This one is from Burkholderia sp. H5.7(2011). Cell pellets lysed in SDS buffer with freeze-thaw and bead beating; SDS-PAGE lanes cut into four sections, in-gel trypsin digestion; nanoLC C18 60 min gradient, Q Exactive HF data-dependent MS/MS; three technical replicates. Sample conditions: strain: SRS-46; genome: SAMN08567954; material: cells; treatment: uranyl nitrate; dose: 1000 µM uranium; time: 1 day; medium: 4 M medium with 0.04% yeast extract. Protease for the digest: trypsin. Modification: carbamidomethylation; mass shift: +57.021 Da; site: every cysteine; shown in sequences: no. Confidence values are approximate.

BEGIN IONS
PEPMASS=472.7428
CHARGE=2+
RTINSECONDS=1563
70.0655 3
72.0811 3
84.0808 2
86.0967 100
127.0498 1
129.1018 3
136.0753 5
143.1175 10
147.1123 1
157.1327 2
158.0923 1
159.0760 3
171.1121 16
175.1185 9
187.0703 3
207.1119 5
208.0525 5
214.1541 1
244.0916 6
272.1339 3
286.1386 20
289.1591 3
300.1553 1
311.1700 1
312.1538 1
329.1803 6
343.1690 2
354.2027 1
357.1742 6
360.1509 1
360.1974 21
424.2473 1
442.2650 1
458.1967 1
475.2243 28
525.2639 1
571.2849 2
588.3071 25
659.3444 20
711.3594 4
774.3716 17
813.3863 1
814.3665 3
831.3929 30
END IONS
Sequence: LGDALDANR
Match probability: 99%
Not ruled out: none close
Formula: C38H65N13O15
Precursor mass error: -1.3 ppm
Explained intensity: 89%
Cleavages seen: 8 of 8
Neutral mass: 943.471 Da
Order taken from the database: none
Peak annotations: y1 175.1185, y2 289.1591, y3 360.1974, y4 475.2243, y5 588.3071, y6 659.3444, y7 774.3716, y8 831.3929, b2 171.1121, b3 286.1386, b4 357.1742, y1-NH3 158.0923, y2-NH3 272.1339, y3-NH3 343.1690, y4-NH3 458.1967, y5-NH3 571.2849, y8-H2O 813.3863, y8-NH3 814.3665, a2 143.1175, a4 329.1803, int DA-CO 159.0760, int DA 187.0703, int GDA 244.0916, int DAL 300.1553, immonium L/I 86.0967